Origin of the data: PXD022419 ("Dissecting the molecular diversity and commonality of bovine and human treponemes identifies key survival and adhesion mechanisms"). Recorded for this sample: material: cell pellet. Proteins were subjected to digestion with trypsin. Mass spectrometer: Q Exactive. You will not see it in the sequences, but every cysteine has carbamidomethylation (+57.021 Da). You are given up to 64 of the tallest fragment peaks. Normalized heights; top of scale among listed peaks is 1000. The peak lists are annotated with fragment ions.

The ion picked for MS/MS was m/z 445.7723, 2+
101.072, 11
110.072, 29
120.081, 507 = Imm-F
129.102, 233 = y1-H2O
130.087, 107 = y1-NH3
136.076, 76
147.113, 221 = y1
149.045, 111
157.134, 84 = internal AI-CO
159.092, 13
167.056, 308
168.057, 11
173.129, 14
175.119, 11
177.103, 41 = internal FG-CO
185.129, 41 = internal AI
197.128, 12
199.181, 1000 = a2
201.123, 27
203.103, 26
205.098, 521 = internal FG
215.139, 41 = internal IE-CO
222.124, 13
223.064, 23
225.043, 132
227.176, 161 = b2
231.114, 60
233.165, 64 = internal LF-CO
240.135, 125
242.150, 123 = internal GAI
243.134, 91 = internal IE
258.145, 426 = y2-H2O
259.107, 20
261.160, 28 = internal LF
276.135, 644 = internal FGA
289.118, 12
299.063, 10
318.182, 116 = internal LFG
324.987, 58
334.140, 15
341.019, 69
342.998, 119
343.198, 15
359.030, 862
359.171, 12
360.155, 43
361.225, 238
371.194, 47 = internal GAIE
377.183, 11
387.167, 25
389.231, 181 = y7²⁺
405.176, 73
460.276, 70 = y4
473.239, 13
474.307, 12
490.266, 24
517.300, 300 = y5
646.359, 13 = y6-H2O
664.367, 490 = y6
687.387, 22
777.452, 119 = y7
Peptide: LLFGAIEK (98%)
PTMs: none
Chemical formula: C43H71N9O11
Mass error: +3.1 ppm
Cleavages seen: 5 of 7
Protein: Guanylate cyclase domain-containing protein (HMPREF9195_01985, A0AA87TE43)
Location: 212-219
Residues whose order the peaks leave open: A5-E7